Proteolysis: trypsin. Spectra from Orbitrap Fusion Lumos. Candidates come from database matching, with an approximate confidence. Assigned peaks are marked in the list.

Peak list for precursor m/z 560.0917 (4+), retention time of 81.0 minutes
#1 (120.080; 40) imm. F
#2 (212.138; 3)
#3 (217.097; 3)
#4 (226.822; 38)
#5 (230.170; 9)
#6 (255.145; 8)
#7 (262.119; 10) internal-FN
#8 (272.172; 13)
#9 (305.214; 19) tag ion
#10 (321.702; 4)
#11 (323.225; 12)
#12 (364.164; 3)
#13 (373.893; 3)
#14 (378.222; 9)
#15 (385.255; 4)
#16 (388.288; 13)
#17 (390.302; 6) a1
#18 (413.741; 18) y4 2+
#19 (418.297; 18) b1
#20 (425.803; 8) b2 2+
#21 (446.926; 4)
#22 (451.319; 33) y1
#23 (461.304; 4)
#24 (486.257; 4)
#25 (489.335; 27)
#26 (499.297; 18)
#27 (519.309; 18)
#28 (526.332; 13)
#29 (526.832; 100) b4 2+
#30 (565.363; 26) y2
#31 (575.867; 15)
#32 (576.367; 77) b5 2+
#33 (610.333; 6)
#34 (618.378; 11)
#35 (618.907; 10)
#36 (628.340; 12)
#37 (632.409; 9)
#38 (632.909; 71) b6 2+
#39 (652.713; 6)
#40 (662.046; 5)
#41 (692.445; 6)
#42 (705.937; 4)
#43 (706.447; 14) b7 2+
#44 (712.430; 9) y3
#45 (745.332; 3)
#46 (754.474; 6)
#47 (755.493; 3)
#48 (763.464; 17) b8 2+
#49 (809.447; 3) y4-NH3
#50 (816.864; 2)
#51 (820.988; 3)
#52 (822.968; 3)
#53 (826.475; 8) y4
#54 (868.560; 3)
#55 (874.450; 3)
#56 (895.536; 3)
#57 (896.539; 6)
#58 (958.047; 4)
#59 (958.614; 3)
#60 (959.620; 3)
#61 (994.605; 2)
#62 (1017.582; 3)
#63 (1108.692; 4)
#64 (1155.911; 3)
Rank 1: [+304.2071]-LK[+304.2071]SDVLFNFNK[+304.2071] [99%]
Formula: C86[13C]21H172N18[15N]6O26
Theoretical neutral mass: 2236.3401 Da
Share of listed intensity explained: 58%
Cleavages seen: 9 of 10
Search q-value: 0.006
Neutral mass: 2236.338 Da
Specificity: one end was not made by the enzyme